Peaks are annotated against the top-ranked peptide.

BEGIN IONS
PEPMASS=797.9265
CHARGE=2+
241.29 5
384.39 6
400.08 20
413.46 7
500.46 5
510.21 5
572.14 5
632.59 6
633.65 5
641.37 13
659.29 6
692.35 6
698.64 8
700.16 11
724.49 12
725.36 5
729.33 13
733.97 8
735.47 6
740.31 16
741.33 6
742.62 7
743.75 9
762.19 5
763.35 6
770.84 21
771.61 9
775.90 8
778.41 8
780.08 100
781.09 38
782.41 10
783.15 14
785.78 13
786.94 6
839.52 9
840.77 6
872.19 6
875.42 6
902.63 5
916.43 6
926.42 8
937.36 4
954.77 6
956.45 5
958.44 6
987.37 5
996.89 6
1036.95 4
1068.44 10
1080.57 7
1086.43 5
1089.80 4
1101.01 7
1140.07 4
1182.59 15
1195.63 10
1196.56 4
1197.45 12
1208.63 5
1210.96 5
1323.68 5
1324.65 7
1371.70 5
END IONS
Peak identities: 400.08 (y3); 724.49 (y6); 839.52 (y7); 1182.59 (y10); 641.37 (b6); 1195.63 (b11); 1323.68 (b12); 937.36 (y8-NH3); 510.21 (b5-H2O); 500.46 (a5); 725.36 (y6 13C); 1196.56 (b11 13C)
Proposed sequence: SLLVDLDDPQVQPR - 0.90
Calculated monoisotopic mass: 1593.8362 Da | Bonds covered: 6 of 13 | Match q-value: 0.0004 | From protein: Pullulanase (KP509_33G061600, A0A8T2QRH3) | Residues: 419-432 | Species: Ceratopteris richardii | Order not shown by the fragments: S1-V4, D5-L6, P9-V11, P13-R14

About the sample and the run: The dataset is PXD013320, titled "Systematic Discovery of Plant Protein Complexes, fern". The sample analysed here came from Ceratopteris richardii. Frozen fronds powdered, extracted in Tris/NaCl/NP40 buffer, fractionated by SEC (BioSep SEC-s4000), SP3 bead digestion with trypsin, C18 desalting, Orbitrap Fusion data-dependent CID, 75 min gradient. Sample conditions: run type: fraction series; material: frond extract; extract: native extract, size exclusion chromatography. The digesting enzyme was trypsin. The spectra were recorded on Orbitrap Fusion. Expect fragment mass errors of up to 0.5 m/z.